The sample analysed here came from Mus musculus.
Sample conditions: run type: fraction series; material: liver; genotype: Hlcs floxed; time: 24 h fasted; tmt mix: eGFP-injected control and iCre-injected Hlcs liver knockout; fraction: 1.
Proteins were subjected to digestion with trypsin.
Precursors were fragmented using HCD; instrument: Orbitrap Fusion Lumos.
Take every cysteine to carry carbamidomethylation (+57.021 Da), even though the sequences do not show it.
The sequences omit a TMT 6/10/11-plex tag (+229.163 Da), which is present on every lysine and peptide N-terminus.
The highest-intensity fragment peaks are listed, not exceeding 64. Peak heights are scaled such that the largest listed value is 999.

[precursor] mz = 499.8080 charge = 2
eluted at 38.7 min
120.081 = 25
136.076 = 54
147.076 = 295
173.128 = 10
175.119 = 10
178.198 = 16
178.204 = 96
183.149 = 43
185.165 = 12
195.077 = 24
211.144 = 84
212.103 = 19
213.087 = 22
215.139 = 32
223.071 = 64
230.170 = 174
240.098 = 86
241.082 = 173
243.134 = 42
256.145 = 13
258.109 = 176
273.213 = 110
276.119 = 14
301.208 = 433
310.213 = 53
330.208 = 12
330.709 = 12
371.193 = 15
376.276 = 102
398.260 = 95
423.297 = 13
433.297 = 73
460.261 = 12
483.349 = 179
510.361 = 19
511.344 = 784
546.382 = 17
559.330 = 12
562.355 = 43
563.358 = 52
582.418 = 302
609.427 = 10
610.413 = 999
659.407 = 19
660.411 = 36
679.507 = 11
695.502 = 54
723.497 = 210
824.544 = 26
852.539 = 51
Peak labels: 147.076 y1; 276.119 y2; 301.208 b1; 398.260 b2; 511.344 b3; 610.413 b4; 723.497 b5; 852.539 b6; 258.109 y2-H2O; 371.193 y3-H2O; 273.213 a1; 483.349 a3; 582.418 a4; 695.502 a5; 824.544 a6; 183.149 PL-CO internal; 211.144 PL internal; 215.139 LE-CO internal; 243.134 LE internal; 310.213 PLV internal; 423.297 PLVL internal; 230.170 whole tag
Top candidate: APLVLEQ (confidence 98%)
Calculated mass: 997.6011 Da
Precursor error: +0.4 ppm
Explained intensity: 80%
Bonds covered: 6 of 6
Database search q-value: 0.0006
Organism: Mus musculus
Measured neutral mass: 997.601 Da
Peptide ends: one end was not made by the enzyme
Residues whose order the peaks leave open: none